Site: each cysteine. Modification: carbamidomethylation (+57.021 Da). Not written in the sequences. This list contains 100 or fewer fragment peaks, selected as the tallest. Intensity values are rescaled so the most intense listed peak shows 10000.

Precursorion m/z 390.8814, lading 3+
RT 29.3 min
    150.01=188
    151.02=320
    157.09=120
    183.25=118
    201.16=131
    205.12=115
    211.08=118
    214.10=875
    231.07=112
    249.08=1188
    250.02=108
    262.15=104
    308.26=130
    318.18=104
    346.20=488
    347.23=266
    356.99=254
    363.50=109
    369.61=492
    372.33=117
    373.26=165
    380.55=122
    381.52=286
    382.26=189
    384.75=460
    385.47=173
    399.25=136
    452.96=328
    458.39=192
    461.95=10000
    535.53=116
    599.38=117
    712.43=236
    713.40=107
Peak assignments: y6 712.43; y6²⁺ 356.99; y8²⁺ 461.95; b2 249.08; b3 346.20; y8-H2O²⁺ 452.96; y6 M+1 713.40
What it could be:
#1 TM[+15.9949]PLLSLHSR [0.99]
Modifications: oxidation on M2; Formula: C50H87N15O15S; Calculated monoisotopic mass: 1169.6227 Da; Precursor mass error: -0.3 ppm; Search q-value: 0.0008; Measured neutral mass: 1169.622 Da; Stretches of unproven order: T1-M2, L5-R10

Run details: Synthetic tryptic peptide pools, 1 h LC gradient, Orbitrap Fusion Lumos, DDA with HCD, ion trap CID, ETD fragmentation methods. Sample details: run type: standard; material: synthetic tryptic peptide pool. Fragmentation = CID. Low-resolution MS/MS; allow 0.5 m/z on fragment masses. Material: synthetic peptides.